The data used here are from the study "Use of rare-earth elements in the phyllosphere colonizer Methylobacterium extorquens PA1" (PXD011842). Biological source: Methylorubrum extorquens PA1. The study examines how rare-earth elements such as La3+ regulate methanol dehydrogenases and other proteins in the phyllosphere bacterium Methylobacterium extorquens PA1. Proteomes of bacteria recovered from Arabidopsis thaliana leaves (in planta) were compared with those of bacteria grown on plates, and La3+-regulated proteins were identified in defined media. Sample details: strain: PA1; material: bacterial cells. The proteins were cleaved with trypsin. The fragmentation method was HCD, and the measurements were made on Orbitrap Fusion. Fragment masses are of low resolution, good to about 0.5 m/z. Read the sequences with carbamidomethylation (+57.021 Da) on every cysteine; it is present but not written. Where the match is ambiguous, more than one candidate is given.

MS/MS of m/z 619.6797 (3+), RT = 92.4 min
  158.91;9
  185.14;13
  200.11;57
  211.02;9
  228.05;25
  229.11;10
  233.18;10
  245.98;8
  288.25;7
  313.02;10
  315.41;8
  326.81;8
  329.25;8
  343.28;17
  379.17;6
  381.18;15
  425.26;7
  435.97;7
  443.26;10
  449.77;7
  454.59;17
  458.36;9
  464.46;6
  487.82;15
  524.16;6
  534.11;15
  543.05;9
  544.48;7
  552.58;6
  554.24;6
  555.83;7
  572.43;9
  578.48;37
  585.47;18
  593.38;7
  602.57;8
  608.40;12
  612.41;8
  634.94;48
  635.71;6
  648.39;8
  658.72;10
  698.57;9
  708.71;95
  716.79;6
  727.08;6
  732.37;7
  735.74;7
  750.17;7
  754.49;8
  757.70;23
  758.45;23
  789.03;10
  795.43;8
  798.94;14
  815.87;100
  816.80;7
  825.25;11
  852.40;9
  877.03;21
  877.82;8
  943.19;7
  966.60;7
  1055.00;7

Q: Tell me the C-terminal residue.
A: R, arginine.

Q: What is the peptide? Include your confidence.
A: NLDVFLATILPAERER - near certain

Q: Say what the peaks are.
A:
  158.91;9 [?]
  185.14;13 [?]
  200.11;57 [a2]
  211.02;9 [?]
  228.05;25 [b2]
  229.11;10 [?]
  233.18;10 [?]
  245.98;8 [?]
  288.25;7 [?]
  313.02;10 [?]
  315.41;8 [?]
  326.81;8 [?]
  329.25;8 [?]
  343.28;17 [b3]
  379.17;6 [?]
  381.18;15 [?]
  425.26;7 [b4-17]
  435.97;7 [y7(2+)]
  443.26;10 [y3-17]
  449.77;7 [?]
  454.59;17 [?]
  458.36;9 [?]
  464.46;6 [?]
  487.82;15 [?]
  524.16;6 [?]
  534.11;15 [y9-18(2+)]
  543.05;9 [y9(2+)]
  544.48;7 [?]
  552.58;6 [?]
  554.24;6 [?]
  555.83;7 [?]
  572.43;9 [b5-17 or y4-17]
  578.48;37 [y10(2+)]
  585.47;18 [?]
  593.38;7 [?]
  602.57;8 [?]
  608.40;12 [?]
  612.41;8 [?]
  634.94;48 [y11(2+) or b12(2+)]
  635.71;6 [?]
  648.39;8 [?]
  658.72;10 [?]
  698.57;9 [?]
  708.71;95 [y12(2+)]
  716.79;6 [?]
  727.08;6 [?]
  732.37;7 [?]
  735.74;7 [?]
  750.17;7 [?]
  754.49;8 [?]
  757.70;23 [y6 or y13(2+)]
  758.45;23 [?]
  789.03;10 [?]
  795.43;8 [?]
  798.94;14 [?]
  815.87;100 [y14(2+)]
  816.80;7 [?]
  825.25;11 [?]
  852.40;9 [?]
  877.03;21 [?]
  877.82;8 [?]
  943.19;7 [?]
  966.60;7 [y8-17]
  1055.00;7 [?]